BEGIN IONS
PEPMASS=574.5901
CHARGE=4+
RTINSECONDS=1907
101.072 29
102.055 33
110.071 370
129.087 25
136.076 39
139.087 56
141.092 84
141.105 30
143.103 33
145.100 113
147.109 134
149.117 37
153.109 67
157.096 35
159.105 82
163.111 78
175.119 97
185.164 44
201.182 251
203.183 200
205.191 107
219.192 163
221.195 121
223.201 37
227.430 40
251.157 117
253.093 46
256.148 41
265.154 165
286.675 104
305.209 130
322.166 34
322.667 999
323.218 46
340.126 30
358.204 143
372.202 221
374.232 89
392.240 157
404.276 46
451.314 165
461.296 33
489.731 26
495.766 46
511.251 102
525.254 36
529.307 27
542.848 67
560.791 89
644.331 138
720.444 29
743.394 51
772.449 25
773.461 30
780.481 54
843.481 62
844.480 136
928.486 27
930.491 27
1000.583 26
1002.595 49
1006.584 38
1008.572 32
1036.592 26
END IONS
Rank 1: [+304.2054]-SHDVIVDDLNK[+304.2054]K[+304.2054]
Conf.: almost certain
Also possible: none close
Mods: an iTRAQ 8-plex tag on the N-terminus, an iTRAQ 8-plex tag on K11 and an iTRAQ 8-plex tag on K12; Elemental formula: C80[13C]21H171N26[15N]3O30; Explained intensity: 41%; Observed mass: 2294.331 Da; Residues whose order the peaks leave open: V6-K11
Fragment assignments:
y1 +K[+304.2054]: 451.31
y7 2+: 720.44
b1 +[+304.2054]-S: 392.24
b2 +H: 529.31
b2 2+: 265.15
b3 +D: 644.33
b3 2+: 322.67
b4 +V: 743.39
b4 2+: 372.20
b2-H2O 2+: 256.15
H immonium: 110.07
cleaved tag: 305.21

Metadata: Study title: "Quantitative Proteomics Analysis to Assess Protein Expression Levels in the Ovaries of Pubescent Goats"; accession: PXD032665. This one is from Capra hircus. The sample: strain: Anhui white goat; material: ovary; itraq mix: prepubertal and pubertal ovaries. The proteins were cleaved with trypsin. Tandem mass spectra were obtained on Q Exactive HF.